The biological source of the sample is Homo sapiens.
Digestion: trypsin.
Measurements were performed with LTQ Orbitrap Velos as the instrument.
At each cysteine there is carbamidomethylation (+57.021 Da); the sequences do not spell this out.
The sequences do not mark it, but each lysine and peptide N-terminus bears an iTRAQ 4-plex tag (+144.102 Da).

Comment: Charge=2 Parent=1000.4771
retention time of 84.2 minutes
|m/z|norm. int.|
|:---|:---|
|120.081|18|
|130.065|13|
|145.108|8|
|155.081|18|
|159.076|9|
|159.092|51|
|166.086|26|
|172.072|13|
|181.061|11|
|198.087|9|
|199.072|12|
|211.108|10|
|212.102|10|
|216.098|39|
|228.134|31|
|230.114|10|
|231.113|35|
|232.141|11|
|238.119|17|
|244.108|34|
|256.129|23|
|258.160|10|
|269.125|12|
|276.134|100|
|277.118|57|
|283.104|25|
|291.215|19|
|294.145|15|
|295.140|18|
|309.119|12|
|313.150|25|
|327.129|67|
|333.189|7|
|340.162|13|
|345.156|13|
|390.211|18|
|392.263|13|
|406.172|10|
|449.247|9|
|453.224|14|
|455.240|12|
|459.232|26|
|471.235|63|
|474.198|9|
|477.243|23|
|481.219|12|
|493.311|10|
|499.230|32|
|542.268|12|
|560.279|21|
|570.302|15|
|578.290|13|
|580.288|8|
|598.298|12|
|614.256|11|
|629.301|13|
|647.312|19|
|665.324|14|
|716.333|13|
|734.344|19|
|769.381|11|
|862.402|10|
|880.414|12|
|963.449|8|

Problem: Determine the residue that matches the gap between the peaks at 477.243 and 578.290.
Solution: Taking the difference yields 101.047, in agreement with threonine (T), residue mass 101.048.

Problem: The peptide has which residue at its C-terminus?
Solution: Phenylalanine, i.e. F.

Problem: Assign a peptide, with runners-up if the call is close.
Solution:
* STGSTSSQTQPGTGWVQF: very high, 99%

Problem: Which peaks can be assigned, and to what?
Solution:
immonium F	120.081
whole tag	145.108
immonium W	159.092
y1	166.086
int GTG-H2O	198.087
int GTG	216.098
b1	232.141
int PGT-H2O	238.119
int PGT	256.129
y2-H2O	276.134
y2-NH3	277.118
y2	294.145
int PGTG	313.150
b2	333.189
int TGW	345.156
b3	390.211
a4	449.247
b4-H2O	459.232
int GWVQ	471.235
b4	477.243
int PGTGW	499.230
b5-H2O	560.279
b5	578.290
int PGTGWV	598.298
b6-H2O	647.312
b6	665.324
b7-H2O	734.344
b8-H2O	862.402
b8	880.414
b9-H2O	963.449

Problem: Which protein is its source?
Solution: Adaptin ear-binding coat-associated protein 2 (NECAP2, Q9NVZ3), residues 246 to 263.

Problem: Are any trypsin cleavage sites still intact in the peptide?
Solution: No.

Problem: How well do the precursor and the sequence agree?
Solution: The m/z should be 1000.4775 in theory, so the error is -0.4 ppm.